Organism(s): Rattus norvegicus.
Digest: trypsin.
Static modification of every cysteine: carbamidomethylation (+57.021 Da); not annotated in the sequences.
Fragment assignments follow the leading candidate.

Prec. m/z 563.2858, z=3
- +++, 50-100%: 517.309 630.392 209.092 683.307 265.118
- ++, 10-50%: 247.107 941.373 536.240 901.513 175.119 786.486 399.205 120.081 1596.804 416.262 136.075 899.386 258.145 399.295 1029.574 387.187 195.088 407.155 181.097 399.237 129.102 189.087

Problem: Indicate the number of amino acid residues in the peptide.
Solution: Peptide length = 15 residues.

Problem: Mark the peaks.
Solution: 175.119 y1 +R, 416.262 y3 +LQ, 517.309 y4 +T, 630.392 y5 +L, 786.486 y7 +GV, 901.513 y8 +D, 1029.574 y9 +Q, 399.237 y3-NH3, 941.373 b9-H2O, 265.118 a2, 195.088 internal GH, 136.075 imm. Y

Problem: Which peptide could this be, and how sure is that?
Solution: EYTAGHQDGVLTLQR (almost certain)

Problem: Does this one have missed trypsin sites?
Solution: No missed sites.